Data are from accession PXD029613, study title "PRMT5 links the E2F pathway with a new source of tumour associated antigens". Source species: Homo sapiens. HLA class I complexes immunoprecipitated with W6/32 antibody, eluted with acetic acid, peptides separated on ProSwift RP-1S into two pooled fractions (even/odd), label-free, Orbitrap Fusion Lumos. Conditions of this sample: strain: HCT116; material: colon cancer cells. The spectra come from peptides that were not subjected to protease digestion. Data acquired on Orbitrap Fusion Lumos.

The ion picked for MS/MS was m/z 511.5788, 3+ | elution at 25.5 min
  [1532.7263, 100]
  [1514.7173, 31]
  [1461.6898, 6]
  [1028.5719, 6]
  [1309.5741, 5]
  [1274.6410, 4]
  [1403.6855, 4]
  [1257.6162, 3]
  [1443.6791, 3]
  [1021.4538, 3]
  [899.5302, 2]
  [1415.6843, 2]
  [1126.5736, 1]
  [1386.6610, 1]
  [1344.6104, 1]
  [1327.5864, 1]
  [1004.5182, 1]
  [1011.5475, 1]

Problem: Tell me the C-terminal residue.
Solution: A (alanine).

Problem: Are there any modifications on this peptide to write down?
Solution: No, none to report.

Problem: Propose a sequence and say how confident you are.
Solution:
* EEMDERRRQNVA [99%]

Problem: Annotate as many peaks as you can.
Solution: precursor at 1532.7263, y8 at 1028.5719, y10 at 1274.6410, y11 at 1403.6855, y10-17 at 1257.6162, b11 at 1443.6791, y7 at 899.5302, a11 at 1415.6843, y9-17 at 1126.5736, y11-17 at 1386.6610, b10 at 1344.6104, b10-17 at 1327.5864, y8-17 at 1011.5475

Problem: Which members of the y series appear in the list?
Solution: y7, y8, y10 and y11.

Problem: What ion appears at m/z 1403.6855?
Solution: The ion y11 accounts for m/z 1403.6855: the last 11 residues (EMDERRRQNVA), charge 1+.